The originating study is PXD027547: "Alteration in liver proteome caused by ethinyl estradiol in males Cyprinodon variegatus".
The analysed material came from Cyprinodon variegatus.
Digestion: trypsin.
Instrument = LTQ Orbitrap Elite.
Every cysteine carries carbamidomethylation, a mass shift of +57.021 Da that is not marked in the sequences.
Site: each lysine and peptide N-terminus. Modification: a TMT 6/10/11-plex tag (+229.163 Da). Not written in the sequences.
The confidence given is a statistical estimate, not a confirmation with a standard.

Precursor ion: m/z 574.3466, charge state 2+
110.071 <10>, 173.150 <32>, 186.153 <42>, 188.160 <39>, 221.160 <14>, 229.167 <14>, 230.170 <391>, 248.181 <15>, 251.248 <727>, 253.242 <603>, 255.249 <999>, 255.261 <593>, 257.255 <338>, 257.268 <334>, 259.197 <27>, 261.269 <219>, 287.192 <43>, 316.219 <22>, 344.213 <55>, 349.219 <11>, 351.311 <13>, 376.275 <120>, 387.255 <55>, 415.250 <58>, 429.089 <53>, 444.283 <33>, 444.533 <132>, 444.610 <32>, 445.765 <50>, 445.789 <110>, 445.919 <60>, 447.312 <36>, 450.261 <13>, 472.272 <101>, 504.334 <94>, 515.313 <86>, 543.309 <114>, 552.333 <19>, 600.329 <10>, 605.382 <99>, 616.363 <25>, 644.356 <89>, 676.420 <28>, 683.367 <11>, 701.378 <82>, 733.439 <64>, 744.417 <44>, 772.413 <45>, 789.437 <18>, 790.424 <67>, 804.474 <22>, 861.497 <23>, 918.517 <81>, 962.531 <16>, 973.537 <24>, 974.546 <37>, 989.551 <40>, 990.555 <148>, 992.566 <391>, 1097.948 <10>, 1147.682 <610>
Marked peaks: intact tag 230.170; a1 259.197; b1 287.192; a2 316.219; b2 344.213; y1 376.275; a3 387.255; b3 415.250; y2 447.312; b4 472.272; y3 504.334; a5 515.313; b5 543.309; y4 605.382; a6 616.363; b6 644.356; y5 676.420; b7-H2O 683.367; b7 701.378; y6 733.439; a8 744.417; b8 772.413; y7 804.474; y8 861.497; precursor 1147.682
Potential peptides:
- GGAGATGAK (confidence 99%)
PTMs: only the fixed ones; Monoisotopic mass: 1146.6763 Da; Precursor error: +2.1 ppm; Intensity explained: 30%; Backbone bonds with an ion: 8 of 8